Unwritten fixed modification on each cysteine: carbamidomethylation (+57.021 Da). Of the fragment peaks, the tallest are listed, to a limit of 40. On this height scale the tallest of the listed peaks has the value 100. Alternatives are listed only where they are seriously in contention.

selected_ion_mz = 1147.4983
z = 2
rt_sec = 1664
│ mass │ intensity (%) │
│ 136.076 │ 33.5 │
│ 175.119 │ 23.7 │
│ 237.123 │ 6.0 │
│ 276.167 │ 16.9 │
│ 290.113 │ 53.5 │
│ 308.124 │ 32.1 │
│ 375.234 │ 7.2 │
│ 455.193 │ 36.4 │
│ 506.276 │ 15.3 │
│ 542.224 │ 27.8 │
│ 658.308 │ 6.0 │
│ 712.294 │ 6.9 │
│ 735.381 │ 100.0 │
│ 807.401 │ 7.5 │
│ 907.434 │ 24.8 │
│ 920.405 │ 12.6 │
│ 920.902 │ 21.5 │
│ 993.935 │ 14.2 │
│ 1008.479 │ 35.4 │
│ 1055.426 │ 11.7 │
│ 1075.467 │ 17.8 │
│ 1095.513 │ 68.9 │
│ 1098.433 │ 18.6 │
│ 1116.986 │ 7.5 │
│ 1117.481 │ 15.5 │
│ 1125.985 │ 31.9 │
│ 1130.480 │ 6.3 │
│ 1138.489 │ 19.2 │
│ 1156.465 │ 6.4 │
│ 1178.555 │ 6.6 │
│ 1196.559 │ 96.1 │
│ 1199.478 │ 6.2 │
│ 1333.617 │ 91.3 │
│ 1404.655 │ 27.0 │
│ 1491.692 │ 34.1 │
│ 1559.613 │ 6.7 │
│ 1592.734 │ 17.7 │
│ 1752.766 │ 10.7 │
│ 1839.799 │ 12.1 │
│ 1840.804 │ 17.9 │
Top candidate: (+43.01)-TYFSCTSAHTSTGDGTAMVTR
Confidence: 0.90
Chemical formula: C93H144N28O36S2; Share of listed intensity explained: 90%; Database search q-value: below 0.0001; Measured neutral mass: 2292.982 Da; Stretches of unproven order: G13-D14, G15-A17
Fragment assignments: {"y7": 735.38, "y12": 1196.56, "y13": 1333.62, "y11": 1095.51, "b2-H2O": 290.11, "b3": 455.19, "y10": 1008.48, "y15": 1491.69, "Y immonium": 136.08, "b2": 308.12, "b4": 542.22, "y14": 1404.66, "y9": 907.43, "y1": 175.12, "y18^2+ 13C": 920.90, "p-H2O^2+": 1138.49, "b9": 1098.43, "y18 13C": 1840.80, "y20^2+": 1075.47, "y16": 1592.73, "y2": 276.17, "y4": 506.28, "y19^2+": 993.94, "y18^2+": 920.41, "y18": 1839.80, "y17": 1752.77, "y3": 375.23, "b14": 1559.61, "y12-H2O": 1178.56, "b10": 1199.48, "y13-H2O^2+": 658.31}

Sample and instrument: Origin (species): Mus musculus. Biotinylated probe pulldowns from NIH3T3 cell lysates; on-bead reduction, alkylation and trypsin digestion; C18 stage-tip desalting; TMT6/TMT10 labelling or label-free; Orbitrap Eclipse with real-time search and Q Exactive HF. Recorded for this sample: strain: NIH3T3; material: cell lysate; extract: biotinylated 20(S)-hydroxycholesterol probe pulldown. enzyme=trypsin. Fragmentation was done with HCD.